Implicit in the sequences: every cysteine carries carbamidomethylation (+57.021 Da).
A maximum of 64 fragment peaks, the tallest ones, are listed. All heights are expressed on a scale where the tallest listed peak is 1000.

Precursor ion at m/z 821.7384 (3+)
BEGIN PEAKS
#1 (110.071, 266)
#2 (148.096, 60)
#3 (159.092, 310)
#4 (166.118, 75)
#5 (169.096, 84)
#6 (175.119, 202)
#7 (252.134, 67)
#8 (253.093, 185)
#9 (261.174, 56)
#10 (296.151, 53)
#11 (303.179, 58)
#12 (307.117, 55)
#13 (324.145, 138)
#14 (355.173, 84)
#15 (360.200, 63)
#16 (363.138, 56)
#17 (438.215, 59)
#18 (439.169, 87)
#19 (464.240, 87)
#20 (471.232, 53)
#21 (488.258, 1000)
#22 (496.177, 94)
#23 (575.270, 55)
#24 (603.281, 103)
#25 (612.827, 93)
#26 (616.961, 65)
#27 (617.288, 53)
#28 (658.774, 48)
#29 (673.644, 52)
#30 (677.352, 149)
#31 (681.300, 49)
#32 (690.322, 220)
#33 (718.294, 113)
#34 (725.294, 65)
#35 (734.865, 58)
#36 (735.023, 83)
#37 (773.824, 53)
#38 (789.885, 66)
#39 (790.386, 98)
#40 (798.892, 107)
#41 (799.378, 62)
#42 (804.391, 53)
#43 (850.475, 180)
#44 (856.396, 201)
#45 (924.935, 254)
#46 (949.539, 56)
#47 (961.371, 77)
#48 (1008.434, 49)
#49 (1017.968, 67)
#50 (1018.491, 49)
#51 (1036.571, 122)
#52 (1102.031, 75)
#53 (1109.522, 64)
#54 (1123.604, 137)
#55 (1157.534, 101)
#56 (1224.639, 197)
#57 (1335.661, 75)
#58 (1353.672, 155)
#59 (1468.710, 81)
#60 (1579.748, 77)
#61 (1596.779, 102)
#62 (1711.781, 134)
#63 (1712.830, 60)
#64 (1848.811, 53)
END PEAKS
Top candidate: (+32.06)-VEPAWHDQDETSSVK(+32.06)SDGAGGAR
Conf.: 0.90
Modified residues: a deuterated dimethyl label on the N-terminus and a deuterated dimethyl label on K15; Chemical formula: C103H151[2H]8N31O39; Calculated monoisotopic mass: 2462.1914 Da; Precursor error: +0.8 ppm; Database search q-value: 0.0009; Protein match: La-related protein 1 (Larp1, Q6ZQ58); Protein positions: 287-309; Protein's organism: Mus musculus; Order not shown by the fragments: V1-E2, P3-A4, G18-A19
Fragment assignments:
imm. H	110.071
imm. W	159.092
int. PA	169.096
y1	175.119
int. HD	253.093
b2	261.174
int. WH-CO	296.151
y3	303.179
int. WH	324.145
y4	360.200
y6-NH3	471.232
y6	488.258
int. HDQD	496.177
y7	603.281
y13++	612.827
y14++	677.352
y8	690.322
y15++	734.865
y16-H2O++	789.885
y16-NH3++	790.386
y16++	798.892
y9	850.475
y17++	856.396
y18++	924.935
y10	949.539
y19++	1017.968
y11	1036.571
y21++	1102.031
b21++	1109.522
y12	1123.604
y22-H2O++	1157.534
y13	1224.639
y14-H2O	1335.661
y14	1353.672
y15	1468.710
y16-NH3	1579.748
y16	1596.779
y17	1711.781

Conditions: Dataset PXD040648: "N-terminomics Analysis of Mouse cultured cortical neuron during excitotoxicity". In terms of species, the sample is from Mus musculus. Sample conditions: strain: C57BL/6; material: primary cortical neurons (embryonic, 7 days in vitro); medium: neurobasal medium with B27; extract: N-terminal peptide enrichment (TAILS); fraction: fraction 2. enzyme=trypsin. The peptide ions were fragmented by HCD; the mass spectrometer was LTQ Orbitrap.